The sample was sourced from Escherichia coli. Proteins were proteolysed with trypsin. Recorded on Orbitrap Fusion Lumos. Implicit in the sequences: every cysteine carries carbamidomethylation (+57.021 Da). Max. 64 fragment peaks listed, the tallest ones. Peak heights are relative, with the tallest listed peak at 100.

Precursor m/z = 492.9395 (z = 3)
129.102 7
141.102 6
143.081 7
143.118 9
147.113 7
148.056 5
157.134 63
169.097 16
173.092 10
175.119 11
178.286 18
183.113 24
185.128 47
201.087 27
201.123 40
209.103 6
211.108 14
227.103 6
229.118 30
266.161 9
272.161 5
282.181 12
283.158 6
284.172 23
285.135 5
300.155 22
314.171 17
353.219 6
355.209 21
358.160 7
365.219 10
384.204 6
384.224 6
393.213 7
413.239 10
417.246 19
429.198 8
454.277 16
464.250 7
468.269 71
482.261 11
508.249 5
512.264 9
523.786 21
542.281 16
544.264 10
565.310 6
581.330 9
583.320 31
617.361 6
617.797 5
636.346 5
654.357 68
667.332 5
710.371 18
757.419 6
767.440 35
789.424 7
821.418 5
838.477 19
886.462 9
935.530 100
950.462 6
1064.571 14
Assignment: LAEVEPALAEVAHK
Certainty: firm
Calculated monoisotopic mass: 1475.7984 Da | Precursor mass error: -1.2 ppm | Explained intensity: 81% | Cleavages seen: 12 of 13 | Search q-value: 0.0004 | Source protein: D-amino acid dehydrogenase (dadA, P0A6J7) | Protein positions: 172-185 | Protein's organism: Escherichia coli | Neutral mass: 1475.797 Da | Order taken from the database: L1-A2
Explained peaks: y1 147.113, y2 284.172, y3 355.209, y4 454.277, y5 583.320, y6 654.357, y7 767.440, y7^2+ 384.224, y8 838.477, y9 935.530, y9^2+ 468.269, y10 1064.571, b2 185.128, b3 314.171, b4 413.239, b5 542.281, b7 710.371, y1-H2O 129.102, y2-H2O 266.161, y5-H2O 565.310, y5-H2O^2+ 283.158, y6-H2O 636.346, y10-H2O^2+ 523.786, a2 157.134, int. PA-CO 141.102, int. PA 169.097, int. AE-CO 173.092, int. AE 201.087, int. EV-CO 201.123, int. AH 209.103, int. EV-H2O 211.108, int. EP 227.103, int. EV 229.118, int. PAL 282.181, int. AEV 300.155, int. PALA 353.219, int. EVE 358.160, int. AEVE 429.198, int. PALAE 482.261, int. PALAEV 581.330